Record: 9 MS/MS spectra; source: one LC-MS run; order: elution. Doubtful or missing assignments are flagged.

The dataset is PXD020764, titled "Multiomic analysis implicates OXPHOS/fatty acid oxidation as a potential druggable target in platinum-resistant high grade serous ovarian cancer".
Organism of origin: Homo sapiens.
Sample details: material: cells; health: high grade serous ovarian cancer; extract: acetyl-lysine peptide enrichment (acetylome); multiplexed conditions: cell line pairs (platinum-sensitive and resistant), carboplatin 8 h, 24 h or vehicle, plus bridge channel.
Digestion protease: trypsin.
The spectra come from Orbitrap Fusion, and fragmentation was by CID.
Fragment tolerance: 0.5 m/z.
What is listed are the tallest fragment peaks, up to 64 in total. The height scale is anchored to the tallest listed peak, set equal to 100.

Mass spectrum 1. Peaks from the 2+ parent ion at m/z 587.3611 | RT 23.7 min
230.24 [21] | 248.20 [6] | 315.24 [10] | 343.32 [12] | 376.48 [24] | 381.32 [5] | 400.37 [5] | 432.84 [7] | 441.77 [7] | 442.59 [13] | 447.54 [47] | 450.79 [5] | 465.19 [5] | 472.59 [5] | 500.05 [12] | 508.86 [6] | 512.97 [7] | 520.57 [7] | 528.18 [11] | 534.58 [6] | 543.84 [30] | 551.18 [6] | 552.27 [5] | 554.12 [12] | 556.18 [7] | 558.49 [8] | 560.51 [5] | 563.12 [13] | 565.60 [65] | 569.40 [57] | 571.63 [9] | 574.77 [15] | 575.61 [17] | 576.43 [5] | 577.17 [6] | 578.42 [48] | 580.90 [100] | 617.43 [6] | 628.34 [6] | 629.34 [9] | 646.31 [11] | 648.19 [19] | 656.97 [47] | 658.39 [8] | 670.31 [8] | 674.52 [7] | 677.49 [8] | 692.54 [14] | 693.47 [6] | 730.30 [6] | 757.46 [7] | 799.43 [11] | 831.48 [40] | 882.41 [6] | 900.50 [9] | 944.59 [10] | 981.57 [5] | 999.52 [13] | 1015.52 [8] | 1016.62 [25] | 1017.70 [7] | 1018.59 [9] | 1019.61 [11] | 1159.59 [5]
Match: [TMT6plex]-IGQTK[Acetyl]TVR (firm)
Modifications: a TMT 6/10/11-plex tag on the N-terminus and acetylation on K5 | Stretches of unproven order: G2-Q3
Peak identities: 315.24 -> a1, 343.32 -> b1, 528.18 -> b3, 578.42 -> p-H2O^2, 628.34 -> y5-H2O, 629.34 -> b4, 646.31 -> y5, 757.46 -> y6-NH3, 799.43 -> b5, 831.48 -> y7, 882.41 -> b6-H2O, 900.50 -> b6, 981.57 -> b7-H2O, 999.52 -> b7

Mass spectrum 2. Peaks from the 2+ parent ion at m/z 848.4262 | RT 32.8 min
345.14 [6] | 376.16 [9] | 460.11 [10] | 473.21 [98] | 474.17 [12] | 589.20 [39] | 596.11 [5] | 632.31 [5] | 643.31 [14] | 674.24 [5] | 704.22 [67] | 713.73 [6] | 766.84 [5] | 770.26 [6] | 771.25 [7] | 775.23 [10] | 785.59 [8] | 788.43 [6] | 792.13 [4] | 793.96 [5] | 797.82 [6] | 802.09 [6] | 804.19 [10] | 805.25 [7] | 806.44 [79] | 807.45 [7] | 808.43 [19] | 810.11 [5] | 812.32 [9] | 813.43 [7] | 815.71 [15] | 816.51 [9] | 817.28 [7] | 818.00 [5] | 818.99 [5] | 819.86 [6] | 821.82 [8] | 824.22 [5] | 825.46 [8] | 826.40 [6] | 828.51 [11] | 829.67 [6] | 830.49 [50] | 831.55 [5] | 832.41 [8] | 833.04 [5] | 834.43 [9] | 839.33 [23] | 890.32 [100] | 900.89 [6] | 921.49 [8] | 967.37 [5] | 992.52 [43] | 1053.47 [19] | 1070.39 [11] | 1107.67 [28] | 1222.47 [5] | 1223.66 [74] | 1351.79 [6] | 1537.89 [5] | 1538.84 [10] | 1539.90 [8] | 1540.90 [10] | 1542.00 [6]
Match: [TMT6plex]-DEDDADYK[Acetyl]PK[TMT6plex] (firm)
Modifications: a TMT 6/10/11-plex tag on the N-terminus, acetylation on K8 and a TMT 6/10/11-plex tag on K10 | Stretches of unproven order: none
Peak identities: 345.14 -> b1, 376.16 -> y1, 473.21 -> y2, 474.17 -> b2, 589.20 -> b3, 643.31 -> y3, 704.22 -> b4, 775.23 -> b5, 788.43 -> y4-H2O, 806.44 -> y4, 807.45 -> y4 isotope, 839.33 -> p-H2O^2, 890.32 -> b6, 921.49 -> y5, 992.52 -> y6, 1053.47 -> b7, 1107.67 -> y7, 1222.47 -> y8, 1223.66 -> b8

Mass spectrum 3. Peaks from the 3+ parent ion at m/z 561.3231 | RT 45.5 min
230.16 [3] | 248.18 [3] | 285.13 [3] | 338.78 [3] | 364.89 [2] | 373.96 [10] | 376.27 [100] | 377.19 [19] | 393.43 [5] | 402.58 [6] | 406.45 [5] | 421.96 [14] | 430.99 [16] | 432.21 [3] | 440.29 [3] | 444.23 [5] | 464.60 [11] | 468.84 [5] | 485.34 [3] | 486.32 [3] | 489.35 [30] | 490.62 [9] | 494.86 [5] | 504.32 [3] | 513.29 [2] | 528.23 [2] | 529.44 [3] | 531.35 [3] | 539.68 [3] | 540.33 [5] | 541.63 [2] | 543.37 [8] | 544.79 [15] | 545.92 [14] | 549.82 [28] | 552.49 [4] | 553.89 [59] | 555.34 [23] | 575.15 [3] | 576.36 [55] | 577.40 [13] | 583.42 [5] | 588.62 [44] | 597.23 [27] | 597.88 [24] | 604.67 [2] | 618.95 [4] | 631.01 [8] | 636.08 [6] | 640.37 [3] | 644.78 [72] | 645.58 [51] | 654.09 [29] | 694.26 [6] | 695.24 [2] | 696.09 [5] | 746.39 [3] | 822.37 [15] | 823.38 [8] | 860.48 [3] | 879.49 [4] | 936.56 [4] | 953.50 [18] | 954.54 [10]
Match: [TMT6plex]-DVSYQGGK[Acetyl]SIK[TMT6plex] (firm)
Modifications: a TMT 6/10/11-plex tag on the N-terminus, acetylation on K8 and a TMT 6/10/11-plex tag on K11 | Stretches of unproven order: D1-V2
Peak identities: 373.96 -> y4^2, 376.27 -> y1, 377.19 -> y1 isotope, 421.96 -> y6-H2O^2, 430.99 -> y6^2, 444.23 -> b2, 468.84 -> b7^2, 489.35 -> y2, 494.86 -> y7^2, 513.29 -> b3-H2O, 531.35 -> b3, 544.79 -> b8-H2O^2, 553.89 -> b8^2, 555.34 -> p-H2O^3, 576.36 -> y3, 577.40 -> y3 isotope, 597.23 -> b9^2, 644.78 -> b10-H2O^2, 654.09 -> b10^2, 694.26 -> b4, 695.24 -> b4 isotope, 746.39 -> y4, 822.37 -> b5, 823.38 -> b5 isotope, 860.48 -> y6, 879.49 -> b6, 936.56 -> b7

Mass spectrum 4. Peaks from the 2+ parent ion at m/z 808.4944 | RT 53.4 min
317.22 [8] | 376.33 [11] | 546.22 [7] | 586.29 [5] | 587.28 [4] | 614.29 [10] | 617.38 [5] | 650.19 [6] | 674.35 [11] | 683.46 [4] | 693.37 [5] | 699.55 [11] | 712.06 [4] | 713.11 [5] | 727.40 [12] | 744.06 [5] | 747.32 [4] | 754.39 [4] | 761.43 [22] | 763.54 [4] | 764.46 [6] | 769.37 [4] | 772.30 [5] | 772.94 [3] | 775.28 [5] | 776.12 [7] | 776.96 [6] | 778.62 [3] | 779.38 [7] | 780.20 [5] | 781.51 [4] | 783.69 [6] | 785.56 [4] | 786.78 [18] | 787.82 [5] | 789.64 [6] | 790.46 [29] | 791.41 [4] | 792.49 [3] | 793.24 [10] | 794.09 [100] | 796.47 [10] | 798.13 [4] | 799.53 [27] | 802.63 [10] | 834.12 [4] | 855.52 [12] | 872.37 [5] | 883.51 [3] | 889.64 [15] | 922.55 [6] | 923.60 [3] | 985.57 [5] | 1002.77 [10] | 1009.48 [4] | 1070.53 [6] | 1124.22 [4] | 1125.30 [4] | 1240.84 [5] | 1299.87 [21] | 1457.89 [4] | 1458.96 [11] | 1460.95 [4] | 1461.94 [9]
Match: [TMT6plex]-SPSLLQSGAK[Acetyl]K[TMT6plex] (firm)
Modifications: a TMT 6/10/11-plex tag on the N-terminus, acetylation on K10 and a TMT 6/10/11-plex tag on K11 | Stretches of unproven order: P2-L4
Peak identities: 317.22 -> b1, 376.33 -> y1, 546.22 -> y2, 586.29 -> a4, 614.29 -> b4, 617.38 -> y3, 674.35 -> y4, 699.55 -> a5, 727.40 -> b5, 761.43 -> y5, 799.53 -> p-H2O^2, 855.52 -> b6, 889.64 -> y6, 985.57 -> y7-NH3, 1002.77 -> y7, 1070.53 -> b9, 1240.84 -> b10, 1299.87 -> y10

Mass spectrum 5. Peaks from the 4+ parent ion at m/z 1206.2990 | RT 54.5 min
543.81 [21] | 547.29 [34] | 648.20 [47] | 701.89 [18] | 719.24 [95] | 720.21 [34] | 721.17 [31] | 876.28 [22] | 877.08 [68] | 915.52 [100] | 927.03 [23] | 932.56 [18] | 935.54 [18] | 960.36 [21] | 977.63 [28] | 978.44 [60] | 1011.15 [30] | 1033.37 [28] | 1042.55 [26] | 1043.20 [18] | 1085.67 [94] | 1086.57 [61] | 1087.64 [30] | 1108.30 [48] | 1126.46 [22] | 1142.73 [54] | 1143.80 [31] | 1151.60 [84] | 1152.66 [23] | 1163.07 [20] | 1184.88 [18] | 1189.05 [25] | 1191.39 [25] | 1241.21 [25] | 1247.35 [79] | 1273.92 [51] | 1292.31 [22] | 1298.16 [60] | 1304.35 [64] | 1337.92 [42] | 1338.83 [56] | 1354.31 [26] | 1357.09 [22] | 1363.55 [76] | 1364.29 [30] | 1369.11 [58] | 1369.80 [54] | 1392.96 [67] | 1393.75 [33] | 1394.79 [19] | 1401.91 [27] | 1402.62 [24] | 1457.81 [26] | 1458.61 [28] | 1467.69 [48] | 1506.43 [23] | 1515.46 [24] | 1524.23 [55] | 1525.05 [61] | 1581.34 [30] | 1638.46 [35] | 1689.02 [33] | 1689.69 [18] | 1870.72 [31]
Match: [TMT6plex]-DSESAPVK[Acetyl]GGTMTDLDEQEDESM[Oxidation]ETTGK[TMT6plex]DEDENSTGNK[TMT6plex] (tentative) / [TMT6plex]-DSESAPVK[Acetyl]GGTM[Oxidation]TDLDEQEDESMETTGK[TMT6plex]DEDENSTGNK[TMT6plex] (tentative)
These differ only in where the modification sits.
Peak identities for the leading candidate: 547.29 -> y3, 648.20 -> y4 or b4, 719.24 -> b5, 720.21 -> b5 isotope, 876.28 -> y12^2, 915.52 -> b7, 927.03 -> y13^2, 960.36 -> y7-H2O, 978.44 -> y7, 1085.67 -> b8, 1086.57 -> b8 isotope, 1142.73 -> b9, 1143.80 -> b9 isotope, 1189.05 -> b20^2, 1363.55 -> b33^3

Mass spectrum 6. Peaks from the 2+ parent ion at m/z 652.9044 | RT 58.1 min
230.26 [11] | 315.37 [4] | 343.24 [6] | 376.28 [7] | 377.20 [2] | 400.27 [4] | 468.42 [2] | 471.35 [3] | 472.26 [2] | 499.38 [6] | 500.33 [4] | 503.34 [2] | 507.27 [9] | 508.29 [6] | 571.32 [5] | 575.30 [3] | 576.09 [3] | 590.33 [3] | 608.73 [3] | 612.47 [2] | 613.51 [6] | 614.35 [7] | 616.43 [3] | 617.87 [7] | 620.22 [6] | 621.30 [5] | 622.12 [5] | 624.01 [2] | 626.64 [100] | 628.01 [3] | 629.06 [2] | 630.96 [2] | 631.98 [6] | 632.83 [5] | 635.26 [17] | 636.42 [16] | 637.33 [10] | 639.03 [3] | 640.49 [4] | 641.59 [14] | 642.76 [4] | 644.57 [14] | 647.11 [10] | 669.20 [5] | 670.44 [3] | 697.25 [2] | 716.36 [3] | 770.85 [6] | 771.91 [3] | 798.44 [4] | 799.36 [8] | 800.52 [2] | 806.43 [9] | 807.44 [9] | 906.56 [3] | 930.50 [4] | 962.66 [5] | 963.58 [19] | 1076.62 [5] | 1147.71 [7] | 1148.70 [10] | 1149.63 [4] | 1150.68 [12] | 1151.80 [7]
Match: [TMT6plex]-LGVK[Acetyl]EMK[TMT6plex] (firm)
Modifications: a TMT 6/10/11-plex tag on the N-terminus, acetylation on K4 and a TMT 6/10/11-plex tag on K7 | Stretches of unproven order: K4-E5
Peak identities: 343.24 -> b1, 376.28 -> y1, 400.27 -> b2, 471.35 -> a3, 499.38 -> b3, 507.27 -> y2, 798.44 -> b5, 806.43 -> y4, 962.66 -> y6

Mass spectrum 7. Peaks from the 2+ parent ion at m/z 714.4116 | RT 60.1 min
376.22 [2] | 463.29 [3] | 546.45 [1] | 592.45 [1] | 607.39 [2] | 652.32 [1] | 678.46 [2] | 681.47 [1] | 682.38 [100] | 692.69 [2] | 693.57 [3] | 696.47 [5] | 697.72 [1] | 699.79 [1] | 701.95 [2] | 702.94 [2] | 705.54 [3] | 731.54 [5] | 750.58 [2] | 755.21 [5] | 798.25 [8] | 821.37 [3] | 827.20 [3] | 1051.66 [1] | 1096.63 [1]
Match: [TMT6plex]-M[Oxidation]MVAGFK[Acetyl]K[TMT6plex] (good)
Modifications: a TMT 6/10/11-plex tag on the N-terminus, oxidation on M1, acetylation on K7 and a TMT 6/10/11-plex tag on K8 | Stretches of unproven order: M1-V3, K7-K8
Peak identities: 546.45 -> y2, 607.39 -> b3, 678.46 -> b4, 693.57 -> y3, 705.54 -> p-H2O^2

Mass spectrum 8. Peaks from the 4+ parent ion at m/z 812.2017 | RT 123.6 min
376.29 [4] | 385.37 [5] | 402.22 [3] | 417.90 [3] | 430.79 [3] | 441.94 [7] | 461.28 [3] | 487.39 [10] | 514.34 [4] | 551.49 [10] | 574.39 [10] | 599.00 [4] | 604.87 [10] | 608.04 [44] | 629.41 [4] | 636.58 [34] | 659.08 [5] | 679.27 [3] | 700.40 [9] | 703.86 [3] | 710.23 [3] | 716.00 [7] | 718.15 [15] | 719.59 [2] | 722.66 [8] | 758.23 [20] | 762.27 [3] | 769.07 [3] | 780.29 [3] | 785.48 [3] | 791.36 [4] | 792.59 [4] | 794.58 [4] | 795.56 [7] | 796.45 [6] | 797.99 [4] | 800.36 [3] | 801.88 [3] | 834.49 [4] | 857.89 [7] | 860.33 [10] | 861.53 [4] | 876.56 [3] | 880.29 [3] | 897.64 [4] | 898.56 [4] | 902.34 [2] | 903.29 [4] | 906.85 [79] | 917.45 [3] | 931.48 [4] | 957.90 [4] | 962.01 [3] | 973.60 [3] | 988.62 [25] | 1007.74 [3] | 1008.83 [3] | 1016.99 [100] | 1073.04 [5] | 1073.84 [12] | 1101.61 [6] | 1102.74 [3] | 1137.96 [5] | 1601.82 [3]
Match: [TMT6plex]-NVASVC[Carbamidomethyl]LQIGYPTVASVPHSIINGYK[TMT6plex] (firm)
Modifications: a TMT 6/10/11-plex tag on the N-terminus, carbamidomethylation on C6 and a TMT 6/10/11-plex tag on K26 | Stretches of unproven order: N1-A3, S4-V5, P12-V14, A15-V17, P18-Y25
Peak identities: 376.29 -> y1, 487.39 -> b7^2, 514.34 -> b3, 551.49 -> b8^2, 604.87 -> y15^3, 608.04 -> b9^2, 629.41 -> y9^2, 636.58 -> b10^2, 700.40 -> b5, 718.15 -> b11^2, 758.23 -> y12^2, 860.33 -> b6, 906.85 -> y15^2, 973.60 -> b7, 1016.99 -> y17^2, 1073.04 -> y18^2, 1101.61 -> b8, 1102.74 -> b8 isotope

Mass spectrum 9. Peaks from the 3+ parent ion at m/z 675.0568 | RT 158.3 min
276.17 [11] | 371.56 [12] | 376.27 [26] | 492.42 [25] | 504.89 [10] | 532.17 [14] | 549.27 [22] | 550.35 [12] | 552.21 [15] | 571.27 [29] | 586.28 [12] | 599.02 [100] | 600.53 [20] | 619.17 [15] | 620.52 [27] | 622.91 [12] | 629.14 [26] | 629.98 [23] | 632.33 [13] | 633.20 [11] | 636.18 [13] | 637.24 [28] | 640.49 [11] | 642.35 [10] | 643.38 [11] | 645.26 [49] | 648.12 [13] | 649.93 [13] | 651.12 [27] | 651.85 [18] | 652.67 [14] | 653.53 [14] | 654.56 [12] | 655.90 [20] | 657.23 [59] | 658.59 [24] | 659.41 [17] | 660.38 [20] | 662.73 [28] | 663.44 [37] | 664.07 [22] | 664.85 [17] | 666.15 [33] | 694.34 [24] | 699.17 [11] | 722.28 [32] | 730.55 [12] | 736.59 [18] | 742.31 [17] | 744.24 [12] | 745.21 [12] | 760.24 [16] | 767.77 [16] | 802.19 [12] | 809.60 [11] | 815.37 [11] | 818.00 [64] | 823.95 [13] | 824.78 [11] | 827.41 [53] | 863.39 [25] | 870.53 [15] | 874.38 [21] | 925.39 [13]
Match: [TMT6plex]-IGGTAIQLNVFQYLTR (good)
Modifications: a TMT 6/10/11-plex tag on the N-terminus | Stretches of unproven order: I1-Q7, F11-Q12, T15-R16
Peak identities: 276.17 -> y2, 492.42 -> b8^2, 549.27 -> b9^2, 552.21 -> y4, 599.02 -> b10^2, 663.44 -> b11-H2O^2 or y5-NH3, 736.59 -> b12^2, 818.00 -> b13^2, 827.41 -> y6, 870.53 -> b7